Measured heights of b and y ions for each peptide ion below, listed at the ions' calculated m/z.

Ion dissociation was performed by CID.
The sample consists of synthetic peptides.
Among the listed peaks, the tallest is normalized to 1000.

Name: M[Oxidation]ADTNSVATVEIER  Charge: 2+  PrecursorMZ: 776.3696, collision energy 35
304.162[70] = y2,334.107[60] = b3,417.246[170] = y3,435.154[70] = b4,
502.275[20] = y9++,546.288[610] = y4,549.197[80] = b5,559.296[40] = y10++,
609.820[10] = y11++,636.229[80] = b6,645.357[220] = y5,735.298[290] = b7,
746.404[440] = y6,806.335[70] = b8,817.441[1000] = y7,907.383[60] = b9,
916.510[260] = y8,1003.542[280] = y9,1006.451[110] = b10,1117.585[210] = y10,
1135.494[50] = b11,1218.632[130] = y11,1248.578[30] = b12,1333.659[110] = y12,
1377.620[20] = b13

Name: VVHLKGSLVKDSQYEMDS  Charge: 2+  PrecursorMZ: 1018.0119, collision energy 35
336.203[90] = b3,449.287[100] = b4,577.382[50] = b5,634.404[20] = b6,
644.223[30] = y5,696.404[20] = b13++,721.436[40] = b7,772.282[10] = y6,
777.936[120] = b14++,793.872[10] = y14++,834.520[110] = b8,842.457[260] = b15++,
850.414[30] = y15++,859.314[40] = y7,907.977[360] = b16++,918.943[200] = y16++,
933.588[270] = b9,965.491[1000] = b17++,968.478[20] = y17++,974.341[40] = y8,
1061.683[80] = b10,1102.436[160] = y9,1176.710[130] = b11,1201.504[90] = y10,
1263.742[50] = b12,1314.588[40] = y11,1391.801[110] = b13,1401.620[40] = y12,
1458.642[190] = y13,1554.864[40] = b14,1586.737[80] = y14,1699.821[40] = y15

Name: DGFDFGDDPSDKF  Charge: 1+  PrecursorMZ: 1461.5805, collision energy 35
435.151[10] = b4,496.240[20] = y4,582.219[20] = b5,593.293[1000] = y5,
708.320[150] = y6,754.268[40] = b7,869.295[160] = b8,880.368[110] = y8,
1027.437[630] = y9,1053.380[70] = b10,1142.464[80] = y10,1168.406[160] = b11,
1289.532[50] = y11,1296.501[50] = b12,1346.554[850] = y12

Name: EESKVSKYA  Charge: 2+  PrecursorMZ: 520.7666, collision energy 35
253.118[857] = y2,259.092[143] = b2,391.724[714] = y7++,456.245[428] = y8++,
468.245[571] = y4,476.243[1000] = b8++,567.314[428] = y5,782.441[714] = y7,
788.415[571] = b7

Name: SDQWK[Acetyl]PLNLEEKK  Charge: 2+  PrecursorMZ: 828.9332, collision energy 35
275.208[10] = y2,331.125[30] = b3,404.250[20] = y3,485.782[20] = y8++,
517.204[100] = b4,533.293[20] = y4,570.835[10] = y9++,646.377[30] = y5,
663.874[60] = y10++,687.310[190] = b5,727.904[150] = y11++,760.420[50] = y6,
785.417[20] = y12++,873.504[10] = y7,897.446[10] = b7,970.557[1000] = y8,
1124.573[20] = b9,1140.662[200] = y9,1253.616[20] = b10,1326.742[50] = y10,
1382.659[20] = b11

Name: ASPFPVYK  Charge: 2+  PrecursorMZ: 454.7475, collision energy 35
159.076[30] = b2,375.713[1000] = y6++,419.229[10] = y7++,506.297[10] = y4,
750.419[150] = y6

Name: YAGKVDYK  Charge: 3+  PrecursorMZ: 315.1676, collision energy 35
147.113[130] = y1,235.108[220] = b2,260.150[10] = b5++,262.639[30] = y4++,
292.129[160] = b3,310.176[70] = y2,326.687[20] = y5++,355.198[850] = y6++,
390.716[1000] = y7++,399.195[30] = b7++,425.203[30] = y3,524.271[60] = y4

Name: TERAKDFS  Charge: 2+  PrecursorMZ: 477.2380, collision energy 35
231.098[30] = b2,253.118[130] = y2,293.669[20] = b5++,351.182[60] = b6++,
362.193[110] = y6++,368.145[20] = y3,387.199[60] = b3,424.717[1000] = b7++,
426.714[30] = y7++,458.236[90] = b4,567.277[40] = y5,586.331[270] = b5,
701.358[320] = b6,723.378[40] = y6,848.426[20] = b7

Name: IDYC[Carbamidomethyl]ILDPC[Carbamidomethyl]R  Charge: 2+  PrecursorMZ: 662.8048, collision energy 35
229.118[20] = b2,335.150[10] = y2,387.202[10] = y6++,392.182[30] = b3,
432.202[1000] = y3,467.218[20] = y7++,547.229[550] = y4,548.749[280] = y8++,
552.212[160] = b4,665.296[30] = b5,773.397[200] = y6,778.380[250] = b6,
893.407[280] = b7,933.428[120] = y7,1096.491[50] = y8,1150.491[20] = b9,
1211.518[20] = y9